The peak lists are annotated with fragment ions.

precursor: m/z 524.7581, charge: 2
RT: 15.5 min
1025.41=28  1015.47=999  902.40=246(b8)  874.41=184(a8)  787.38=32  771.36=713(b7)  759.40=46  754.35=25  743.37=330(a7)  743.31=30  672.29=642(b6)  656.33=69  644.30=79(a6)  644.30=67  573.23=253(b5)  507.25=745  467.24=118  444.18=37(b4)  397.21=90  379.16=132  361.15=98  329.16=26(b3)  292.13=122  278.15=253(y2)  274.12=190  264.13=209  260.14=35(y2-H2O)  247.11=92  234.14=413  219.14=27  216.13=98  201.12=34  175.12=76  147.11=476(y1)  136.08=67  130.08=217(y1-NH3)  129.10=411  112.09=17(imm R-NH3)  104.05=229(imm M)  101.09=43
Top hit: DGRDEVVMK
Estimated confidence: very strong
PTMs: none
Formula: C42H73N13O16S
Precursor mass error: -0.2 ppm
Share of listed intensity explained: 47%
Cleavages seen: 6 of 8
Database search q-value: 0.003
Termini: one end was not made by the enzyme

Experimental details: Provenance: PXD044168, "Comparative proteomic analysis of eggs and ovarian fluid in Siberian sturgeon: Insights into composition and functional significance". Sampled organism(s): Acipenser baerii. Protein cleavage by trypsin. Source instrument: Orbitrap Exploris 480.